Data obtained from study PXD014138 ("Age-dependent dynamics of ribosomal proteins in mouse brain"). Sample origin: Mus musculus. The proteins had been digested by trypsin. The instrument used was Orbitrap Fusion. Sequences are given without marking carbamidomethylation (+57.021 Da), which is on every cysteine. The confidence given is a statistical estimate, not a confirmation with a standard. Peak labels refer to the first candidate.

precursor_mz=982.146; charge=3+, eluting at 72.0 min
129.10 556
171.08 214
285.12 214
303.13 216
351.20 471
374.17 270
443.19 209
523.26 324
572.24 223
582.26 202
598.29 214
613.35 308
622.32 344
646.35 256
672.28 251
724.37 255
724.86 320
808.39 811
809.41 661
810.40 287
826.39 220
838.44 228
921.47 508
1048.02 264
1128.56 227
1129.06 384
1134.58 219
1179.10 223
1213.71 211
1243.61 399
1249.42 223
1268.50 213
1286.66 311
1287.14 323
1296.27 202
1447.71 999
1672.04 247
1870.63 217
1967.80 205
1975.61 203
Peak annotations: y(3) +GFK = 351.20; y(5) +GD = 523.26; y(6) +V = 622.32; y(8) +GE = 808.39; y(9) +L = 921.47; y(11) +NV = 1134.58; y(14) +PSE = 1447.71; y(14)(2+) = 724.37; y(21)(2+) = 1128.56; b(4) = 374.17; y(1)-H2O = 129.10; b(5)-H2O = 443.19; b(6)-H2O = 572.24; b(7)-NH3 = 672.28; internal-SNT-H2O = 285.12; internal-SNT = 303.13; y(21)(2+) isotope = 1129.06
What it could be:
1) ASNTSEVYFDGVKVPSENVLGEVGDGFK (90%)
Elemental formula: C130H198N32O46; Explained intensity: 51%; Protein: Very long-chain specific acyl-CoA dehydrogenase, mitochondrial (Acadvl, P50544); Organism: Mus musculus; Order not fixed by the main ion series: A1-T4, S5-V7, Y8-V14, P15-E17, N18-V19, G21-E22, G24-D25, G26-K28